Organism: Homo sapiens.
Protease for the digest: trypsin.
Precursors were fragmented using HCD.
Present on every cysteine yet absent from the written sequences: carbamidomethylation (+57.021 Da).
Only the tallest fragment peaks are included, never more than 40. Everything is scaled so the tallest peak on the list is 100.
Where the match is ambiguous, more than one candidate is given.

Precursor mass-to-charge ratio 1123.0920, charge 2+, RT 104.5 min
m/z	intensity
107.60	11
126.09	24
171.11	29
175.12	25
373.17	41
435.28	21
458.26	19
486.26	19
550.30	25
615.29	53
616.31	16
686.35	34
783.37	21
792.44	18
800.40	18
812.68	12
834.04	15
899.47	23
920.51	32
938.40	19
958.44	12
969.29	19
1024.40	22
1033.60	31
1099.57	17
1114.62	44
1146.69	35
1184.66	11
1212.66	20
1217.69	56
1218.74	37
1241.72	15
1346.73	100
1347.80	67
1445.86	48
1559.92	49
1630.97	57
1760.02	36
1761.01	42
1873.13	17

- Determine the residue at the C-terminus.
  That is arginine (R).

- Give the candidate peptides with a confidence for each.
  (+42.01)-KSDLEANVEALIQEIDFLR (0.98)

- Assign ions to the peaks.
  {"b(1)": 171.11, "y(1)": 175.12, "b(3)": 373.17, "y(3)": 435.28, "a(4)": 458.26, "b(4)": 486.26, "y(4)": 550.30, "b(5)": 615.29, "b(14)-NH3++": 783.37, "y(10)": 1217.69, "y(11)": 1346.73}

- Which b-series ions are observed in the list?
  b1, b3, b4 and b5.

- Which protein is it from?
  Keratin, type II cuticular Hb3 (KRT83, P78385), residues 227 to 245; it is shared, with other genes numbering 2.